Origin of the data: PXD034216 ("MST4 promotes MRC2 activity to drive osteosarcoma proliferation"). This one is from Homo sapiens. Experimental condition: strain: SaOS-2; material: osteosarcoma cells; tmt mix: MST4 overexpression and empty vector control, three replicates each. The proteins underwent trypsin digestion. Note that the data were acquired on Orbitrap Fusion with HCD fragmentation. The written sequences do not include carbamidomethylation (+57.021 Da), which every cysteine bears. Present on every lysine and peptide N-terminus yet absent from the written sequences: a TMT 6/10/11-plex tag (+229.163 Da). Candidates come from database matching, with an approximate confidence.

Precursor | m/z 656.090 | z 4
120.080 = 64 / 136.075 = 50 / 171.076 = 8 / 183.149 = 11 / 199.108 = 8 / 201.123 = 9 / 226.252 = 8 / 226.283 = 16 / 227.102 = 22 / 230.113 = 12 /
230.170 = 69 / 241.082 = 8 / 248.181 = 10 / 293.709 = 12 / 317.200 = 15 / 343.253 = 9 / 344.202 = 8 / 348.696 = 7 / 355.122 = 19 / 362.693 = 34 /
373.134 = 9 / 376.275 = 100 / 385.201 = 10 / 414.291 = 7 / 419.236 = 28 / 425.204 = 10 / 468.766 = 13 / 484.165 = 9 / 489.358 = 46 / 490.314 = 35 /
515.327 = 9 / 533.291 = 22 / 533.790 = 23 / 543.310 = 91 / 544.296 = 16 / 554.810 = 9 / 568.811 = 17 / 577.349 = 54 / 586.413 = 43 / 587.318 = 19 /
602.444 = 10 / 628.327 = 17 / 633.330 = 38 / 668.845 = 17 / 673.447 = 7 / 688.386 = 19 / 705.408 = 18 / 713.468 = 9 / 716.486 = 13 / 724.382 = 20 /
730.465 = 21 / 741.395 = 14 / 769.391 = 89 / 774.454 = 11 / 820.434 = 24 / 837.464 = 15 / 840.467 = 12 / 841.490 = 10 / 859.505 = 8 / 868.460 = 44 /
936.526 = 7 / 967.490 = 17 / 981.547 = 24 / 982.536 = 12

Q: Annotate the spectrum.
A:
120.080 → imm(F)
230.170 → cleaved tag
317.200 → b1+
344.202 → y4-H2O++
355.122 → internal QED-H2O
373.134 → internal QED
376.275 → y1+
490.314 → y2+
577.349 → y3+
688.386 → y4-NH3+
705.408 → y4+
741.395 → a5+
769.391 → b5+
820.434 → y5+
840.467 → a6+
868.460 → b6+
981.547 → b7+

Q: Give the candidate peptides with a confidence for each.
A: SPEPEVLSTQEDLFDQSNK
Confidence in the match: confident